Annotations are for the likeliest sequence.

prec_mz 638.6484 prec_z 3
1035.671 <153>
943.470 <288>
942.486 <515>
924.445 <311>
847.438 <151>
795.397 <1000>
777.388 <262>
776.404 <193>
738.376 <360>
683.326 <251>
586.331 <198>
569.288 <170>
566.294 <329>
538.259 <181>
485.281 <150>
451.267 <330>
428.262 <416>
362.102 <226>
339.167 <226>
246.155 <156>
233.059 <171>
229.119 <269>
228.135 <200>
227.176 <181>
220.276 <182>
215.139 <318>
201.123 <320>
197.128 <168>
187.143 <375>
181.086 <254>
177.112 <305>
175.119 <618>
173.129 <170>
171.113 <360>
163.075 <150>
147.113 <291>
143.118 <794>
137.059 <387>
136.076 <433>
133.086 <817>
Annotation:
136.076,Imm-Y
143.118,a2+
171.113,b2+
175.119,y1+
201.123,int LD-CO
227.176,int LL
229.119,int LD
233.059,int CE
362.102,int CEE
451.267,y3+
566.294,y4+
738.376,y6+
777.388,y7-H2O+
795.397,y7+
924.445,y8-H2O+
Peptide: GLLDLCEEVFGTADLYR (highly likely)
PTMs: none
Precursor error: -0.4 ppm
Share of listed intensity explained: 47%
Cleavages seen: 6 of 16
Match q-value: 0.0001
Taxon: Homo sapiens
Precursor neutral mass: 1912.923 Da

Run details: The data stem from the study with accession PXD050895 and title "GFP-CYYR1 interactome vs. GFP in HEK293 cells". The sample material stems from Homo sapiens. Experimental condition: strain: HEK293; material: cell lysate; extract: GFP-Trap affinity pull-down. The digest was prepared with trypsin. Fragmentation by HCD; spectra measured on Q Exactive HF-X.